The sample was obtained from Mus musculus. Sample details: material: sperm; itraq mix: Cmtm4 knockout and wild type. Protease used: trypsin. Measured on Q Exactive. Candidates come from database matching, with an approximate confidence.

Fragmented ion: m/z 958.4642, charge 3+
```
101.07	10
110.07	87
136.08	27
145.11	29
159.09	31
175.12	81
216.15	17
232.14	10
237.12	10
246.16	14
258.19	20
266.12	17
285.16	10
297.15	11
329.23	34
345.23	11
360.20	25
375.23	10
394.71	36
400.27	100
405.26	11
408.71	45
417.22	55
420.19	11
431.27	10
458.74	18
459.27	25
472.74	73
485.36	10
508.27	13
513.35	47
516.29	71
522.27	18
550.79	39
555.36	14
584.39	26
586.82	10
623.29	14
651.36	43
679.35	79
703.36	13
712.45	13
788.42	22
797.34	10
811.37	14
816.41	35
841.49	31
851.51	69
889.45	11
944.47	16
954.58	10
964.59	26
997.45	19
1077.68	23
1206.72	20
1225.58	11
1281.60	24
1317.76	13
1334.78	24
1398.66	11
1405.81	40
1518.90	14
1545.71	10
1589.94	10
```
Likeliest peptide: [iTRAQ4plex]-SQVGYHQVGVETYGGGIWSTWFDR
How sure: high, 99%
Alternative assignments: none
Modified residues: an iTRAQ 4-plex tag on the N-terminus | Molecular formula: C129[13C]3H185N34[15N]O38 | Theoretical neutral mass: 2872.3691 Da | Precursor error: +0.6 ppm | Explained intensity: 52% | Residues whose order the peaks leave open: V10-E11, T12-Y13, G14-I17, S19-T20, W21-D23
Ions assigned: imm Q (101.07), imm H (110.07), imm Y (136.08), cleaved tag (145.11), imm W (159.09), y1 (175.12), b1 (232.14), HQ internal (266.12), QVG internal (285.16), b2 (360.20), b6 2+ (408.71), y3-NH3 (420.19), a3 (431.27), b3 (459.27), b7 2+ (472.74), b4 (516.29), b8 2+ (522.27), b9 2+ (550.79), y4 (623.29), a5 (651.36), b5 (679.35), a6 (788.42), y6 (811.37), b6 (816.41), b7 (944.47), y7 (997.45), y11 (1281.60), y13 (1545.71)